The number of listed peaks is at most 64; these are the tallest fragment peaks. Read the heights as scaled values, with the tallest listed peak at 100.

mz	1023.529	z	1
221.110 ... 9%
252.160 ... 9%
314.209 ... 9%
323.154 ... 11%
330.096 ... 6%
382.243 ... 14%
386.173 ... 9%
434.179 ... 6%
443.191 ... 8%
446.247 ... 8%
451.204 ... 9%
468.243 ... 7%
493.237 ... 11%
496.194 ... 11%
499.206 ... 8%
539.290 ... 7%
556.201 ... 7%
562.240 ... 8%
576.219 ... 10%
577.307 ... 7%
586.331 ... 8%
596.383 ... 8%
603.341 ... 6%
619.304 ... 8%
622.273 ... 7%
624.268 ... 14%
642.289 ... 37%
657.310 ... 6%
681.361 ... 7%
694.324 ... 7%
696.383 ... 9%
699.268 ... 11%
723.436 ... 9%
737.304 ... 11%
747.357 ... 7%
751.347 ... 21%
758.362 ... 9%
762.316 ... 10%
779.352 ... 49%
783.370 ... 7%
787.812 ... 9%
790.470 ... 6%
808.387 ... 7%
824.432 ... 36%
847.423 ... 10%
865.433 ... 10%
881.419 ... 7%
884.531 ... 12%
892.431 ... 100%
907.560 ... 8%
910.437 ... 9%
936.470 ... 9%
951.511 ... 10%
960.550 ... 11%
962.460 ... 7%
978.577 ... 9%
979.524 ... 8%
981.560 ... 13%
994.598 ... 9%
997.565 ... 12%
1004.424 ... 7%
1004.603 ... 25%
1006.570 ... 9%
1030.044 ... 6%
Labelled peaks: y3 (382.243) | y7 (824.432) | b6 (642.289) | b7 (779.352) | b8 (892.431) | b6-H2O (624.268) | b7-NH3 (762.316) | a7 (751.347) | internal GQH (323.154) | internal QEQ (386.173) | internal QEQG (443.191) | internal QGQH (451.204)
Candidate: AQEQGQHLI
Assignment confidence: 0.99
Elemental formula: C43H70N14O15
Calculated mass: 1022.5145 Da
Explained intensity: 41%
Cleavages seen: 4 of 8
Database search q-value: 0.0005
Source protein: Splicing factor, suppressor of white-apricot homolog (SFSWAP, Q12872)
Protein positions: 53-61
Organism: Homo sapiens
Neutral mass: 1022.522 Da

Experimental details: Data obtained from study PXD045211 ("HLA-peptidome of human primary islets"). The sample material stems from Homo sapiens. Experimental condition: material: pancreatic islets; clinical group: non-diabetic donor; treatment: none (untreated); extract: HLA class I-bound peptides (W6/32 immunoprecipitation). Enzyme: none (no digestion step). Spectrometer: timsTOF SCP.